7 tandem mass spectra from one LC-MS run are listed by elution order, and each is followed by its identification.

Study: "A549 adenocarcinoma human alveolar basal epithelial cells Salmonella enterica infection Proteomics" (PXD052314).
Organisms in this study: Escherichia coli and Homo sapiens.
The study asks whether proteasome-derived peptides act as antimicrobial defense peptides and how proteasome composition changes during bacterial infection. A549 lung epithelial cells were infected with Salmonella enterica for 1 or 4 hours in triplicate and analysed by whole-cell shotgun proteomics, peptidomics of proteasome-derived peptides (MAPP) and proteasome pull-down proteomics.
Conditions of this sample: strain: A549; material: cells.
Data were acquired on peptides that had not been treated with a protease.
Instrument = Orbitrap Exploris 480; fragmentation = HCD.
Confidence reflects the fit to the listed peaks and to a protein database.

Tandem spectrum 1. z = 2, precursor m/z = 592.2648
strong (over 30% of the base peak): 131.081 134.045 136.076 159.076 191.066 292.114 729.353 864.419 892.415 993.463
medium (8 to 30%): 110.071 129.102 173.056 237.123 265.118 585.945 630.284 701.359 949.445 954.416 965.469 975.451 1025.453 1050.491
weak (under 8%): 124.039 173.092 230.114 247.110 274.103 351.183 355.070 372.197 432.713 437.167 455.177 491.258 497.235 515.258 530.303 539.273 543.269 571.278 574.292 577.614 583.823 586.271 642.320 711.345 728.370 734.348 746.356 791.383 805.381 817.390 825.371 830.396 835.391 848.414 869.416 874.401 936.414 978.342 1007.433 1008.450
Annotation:
- y1, 134.045
- y2, 191.066
- y3, 292.114
- y4, 455.177
- y7, 825.371
- y8, 954.416
- y9, 1025.453
- b2, 159.076
- b3, 230.114
- b5, 515.258
- b6, 630.284
- b7, 729.353
- b8, 892.415
- b9, 993.463
- b9++, 497.235
- b10, 1050.491
- y2-H2O, 173.056
- y3-H2O, 274.103
- y4-H2O, 437.167
- y8-H2O, 936.414
- y9-H2O, 1007.433
- b7-H2O, 711.345
- b8-H2O, 874.401
- b9-H2O, 975.451
- a2, 131.081
- a7, 701.359
- a8, 864.419
- a9, 965.469
- internal YT-CO, 237.123
- internal YT-H2O, 247.110
- internal YT, 265.118
- Y immonium, 136.076
Proposed sequence: SAAERDVYTGD
Probability: 0.99
Could also be: none
Modifications: none; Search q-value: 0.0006; Residues whose order the peaks leave open: S1-A2

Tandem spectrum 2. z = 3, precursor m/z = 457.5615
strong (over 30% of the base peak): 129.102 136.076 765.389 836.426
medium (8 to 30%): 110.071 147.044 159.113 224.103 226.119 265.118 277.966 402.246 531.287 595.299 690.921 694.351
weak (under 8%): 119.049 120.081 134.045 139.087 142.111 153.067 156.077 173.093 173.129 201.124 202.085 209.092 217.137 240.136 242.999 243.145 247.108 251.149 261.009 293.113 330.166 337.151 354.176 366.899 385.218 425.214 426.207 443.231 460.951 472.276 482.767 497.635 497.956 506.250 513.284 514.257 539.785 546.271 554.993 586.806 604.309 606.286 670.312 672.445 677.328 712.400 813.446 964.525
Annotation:
- y3, 402.246
- y4, 531.287
- y5, 694.351
- y6, 765.389
- y7, 836.426
- y8, 964.525
- y8++, 482.767
- y9++, 539.785
- y10++, 604.309
- b2, 293.113
- b5, 606.286
- b6, 677.328
- y3-NH3, 385.218
- y4-H2O, 513.284
- y4-NH3, 514.257
- y10-H2O++, 595.299
- b6-H2O++, 330.166
- a2, 265.118
- internal NK, 243.145
- Y immonium, 136.076
Proposed sequence: YENKAAYERQV
Probability: 0.99
Could also be: none
Modifications: none; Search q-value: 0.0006; Residues whose order the peaks leave open: R9-V11

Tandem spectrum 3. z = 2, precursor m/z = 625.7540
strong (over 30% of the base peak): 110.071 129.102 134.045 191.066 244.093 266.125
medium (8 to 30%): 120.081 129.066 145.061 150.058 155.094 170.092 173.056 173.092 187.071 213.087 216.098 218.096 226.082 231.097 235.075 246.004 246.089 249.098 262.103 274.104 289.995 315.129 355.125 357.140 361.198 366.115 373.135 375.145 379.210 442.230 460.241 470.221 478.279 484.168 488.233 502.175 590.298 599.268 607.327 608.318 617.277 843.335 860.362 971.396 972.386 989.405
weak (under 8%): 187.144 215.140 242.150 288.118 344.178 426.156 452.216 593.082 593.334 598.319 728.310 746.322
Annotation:
- y1, 134.045
- y2, 191.066
- y3, 262.103
- b2, 145.061
- b3, 274.104
- b5, 488.233
- b6, 617.277
- b7, 746.322
- b8, 860.362
- b9, 989.405
- y2-H2O, 173.056
- y3-H2O, 244.093
- y4-H2O, 373.135
- b4-H2O, 357.140
- b5-H2O, 470.221
- b6-H2O, 599.268
- b7-H2O, 728.310
- b8-NH3, 843.335
- b9-H2O, 971.396
- b9-NH3, 972.386
- a5, 460.241
- internal AG, 129.066
- internal GE, 187.071
- internal TL-CO, 187.144
- internal ET-H2O, 213.087
- internal TL, 215.140
- internal ET, 231.097
- internal GET, 288.118
- internal NEA, 315.129
- internal ETL, 344.178
- internal EENE, 502.175
Proposed sequence: SGETLEENEAGD
Probability: 0.99
Could also be: none
Modifications: none; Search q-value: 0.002; Residues whose order the peaks leave open: S1-G2, T4-L5

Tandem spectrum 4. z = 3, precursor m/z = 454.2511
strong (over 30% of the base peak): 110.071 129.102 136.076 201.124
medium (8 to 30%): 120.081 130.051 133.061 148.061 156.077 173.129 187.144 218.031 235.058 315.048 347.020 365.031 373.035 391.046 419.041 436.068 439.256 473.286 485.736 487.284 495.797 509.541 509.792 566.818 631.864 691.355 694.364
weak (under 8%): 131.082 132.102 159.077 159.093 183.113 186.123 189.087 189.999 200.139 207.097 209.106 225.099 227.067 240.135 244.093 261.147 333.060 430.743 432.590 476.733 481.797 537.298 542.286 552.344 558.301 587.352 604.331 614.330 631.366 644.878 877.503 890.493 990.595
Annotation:
- y1, 132.102
- y4, 473.286
- y5, 604.331
- y6, 691.355
- y8, 890.493
- y9++, 509.792
- y10++, 566.818
- b5, 542.286
- y10-NH3++, 558.301
- a2, 201.124
Proposed sequence: DLNKAKSMGQRL
Probability: 0.90
Could also be: none
Modifications: none; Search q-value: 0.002; Residues whose order the peaks leave open: D1-L2, G9-R11

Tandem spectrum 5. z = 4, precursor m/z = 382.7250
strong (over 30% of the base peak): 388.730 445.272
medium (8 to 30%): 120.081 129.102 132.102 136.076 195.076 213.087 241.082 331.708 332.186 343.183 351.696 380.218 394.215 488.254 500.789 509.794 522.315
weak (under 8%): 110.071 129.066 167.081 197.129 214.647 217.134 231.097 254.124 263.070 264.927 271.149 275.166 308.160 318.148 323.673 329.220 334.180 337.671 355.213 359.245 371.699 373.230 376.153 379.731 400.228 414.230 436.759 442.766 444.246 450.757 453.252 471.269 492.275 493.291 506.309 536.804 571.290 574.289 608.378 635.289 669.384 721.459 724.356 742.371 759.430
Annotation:
- y5, 608.378
- y6, 721.459
- y7++, 442.766
- y8++, 493.291
- y9++, 536.804
- a3, 329.220
- Y immonium, 136.076
Proposed sequence: VKEVSTYIKKIGY
Probability: 0.90
Could also be: none
Modifications: none; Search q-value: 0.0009; Residues whose order the peaks leave open: V1-V4, K9-Y13

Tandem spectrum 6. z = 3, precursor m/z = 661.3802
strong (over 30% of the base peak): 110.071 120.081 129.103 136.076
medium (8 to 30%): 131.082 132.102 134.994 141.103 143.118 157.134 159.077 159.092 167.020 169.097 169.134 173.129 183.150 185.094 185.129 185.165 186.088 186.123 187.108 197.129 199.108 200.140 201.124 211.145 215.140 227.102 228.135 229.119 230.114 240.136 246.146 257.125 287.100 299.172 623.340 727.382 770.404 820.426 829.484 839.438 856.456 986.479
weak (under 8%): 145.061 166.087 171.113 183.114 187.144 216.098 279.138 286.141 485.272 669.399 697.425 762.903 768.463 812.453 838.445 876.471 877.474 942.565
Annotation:
- y1, 132.102
- y2, 246.146
- y7, 829.484
- y8, 942.565
- b2, 185.129
- b3, 299.172
- b8, 856.456
- y2-H2O, 228.135
- y2-NH3, 229.119
- y6-H2O, 697.425
- y7-NH3, 812.453
- b8-H2O, 838.445
- a2, 157.134
Proposed sequence: LANLTQSQIALNEKLVNL
Probability: 0.90
Could also be: none
Modifications: none; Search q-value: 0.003; Residues whose order the peaks leave open: L1-A2, L4-Q8, I9-A10, N12-V16

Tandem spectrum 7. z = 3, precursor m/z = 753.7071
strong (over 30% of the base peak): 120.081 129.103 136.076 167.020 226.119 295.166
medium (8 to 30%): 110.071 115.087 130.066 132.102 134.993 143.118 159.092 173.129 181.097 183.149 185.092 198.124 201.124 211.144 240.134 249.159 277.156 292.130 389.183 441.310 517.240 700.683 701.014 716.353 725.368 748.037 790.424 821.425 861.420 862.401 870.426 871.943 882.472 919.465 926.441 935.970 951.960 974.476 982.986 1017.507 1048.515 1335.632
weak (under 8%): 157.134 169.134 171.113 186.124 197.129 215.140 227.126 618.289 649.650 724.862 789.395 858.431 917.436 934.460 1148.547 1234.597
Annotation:
- y1, 132.102
- y2, 295.166
- y13++, 821.425
- y14++, 871.943
- y15++, 935.970
- y16++, 1017.507
- b2, 226.119
- b3, 389.183
- b4, 517.240
- b5, 618.289
- b14++, 862.401
- b15++, 926.441
- b16++, 982.986
- y2-H2O, 277.156
- b15-H2O++, 917.436
- b16-NH3++, 974.476
- a2, 198.124
- prec-NH3+++, 748.037
- internal QY, 292.130
- F immonium, 120.081
- Y immonium, 136.076
- W immonium, 159.092
Proposed sequence: PQYQTWEEFSRAAEKLYL
Probability: 0.90
Could also be: none
Modifications: none; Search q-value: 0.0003; Residues whose order the peaks leave open: P1-Q2, W6-E14